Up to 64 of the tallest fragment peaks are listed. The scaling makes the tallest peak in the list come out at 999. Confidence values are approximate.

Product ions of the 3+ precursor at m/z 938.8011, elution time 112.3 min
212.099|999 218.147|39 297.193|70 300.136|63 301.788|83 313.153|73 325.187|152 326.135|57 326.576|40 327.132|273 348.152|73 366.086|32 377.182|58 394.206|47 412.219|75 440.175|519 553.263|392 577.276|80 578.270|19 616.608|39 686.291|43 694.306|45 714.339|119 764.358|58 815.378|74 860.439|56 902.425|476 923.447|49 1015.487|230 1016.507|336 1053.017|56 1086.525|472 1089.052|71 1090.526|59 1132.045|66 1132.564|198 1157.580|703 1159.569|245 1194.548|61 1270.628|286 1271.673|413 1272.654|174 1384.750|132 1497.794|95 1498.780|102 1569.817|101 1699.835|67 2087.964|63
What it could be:
1. (+42.01)-ADPNLSAASTFEANLLAALSTHTEEAK (0.90)
Calculated mass: 2813.3719 Da | Precursor error: +3.4 ppm | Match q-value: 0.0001 | From protein: HTH myb-type domain-containing protein (SMACR_08867, A0A8S8ZAA7) | Protein's organism: Sordaria macrospora | Neutral mass: 2813.381 Da | Residues whose order the peaks leave open: A1-P3, S6-A13, N14-L16, T23-E25, A26-K27
Assignments:
- 218.147: y2
- 325.187: int. PNL
- 326.135: b3
- 348.152: int. FEA
- 412.219: int. PNLS
- 440.175: b4
- 553.263: b5
- 577.276: y5
- 694.306: b7-NH3
- 714.339: y6
- 764.358: b8-H2O
- 815.378: y7
- 902.425: y8
- 1015.487: y9
- 1086.525: y10
- 1157.580: y11
- 1497.794: y14

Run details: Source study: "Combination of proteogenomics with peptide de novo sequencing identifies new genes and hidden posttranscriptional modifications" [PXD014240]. Organism of origin: Sordaria macrospora. The sample: strain: R19027 (wild type); genotype: wild type; genome: PRJNA391581; material: mycelium; time: 7 days; medium: BMM liquid medium; method: trypsin digestion, pH 8. Cleavage enzyme: trypsin.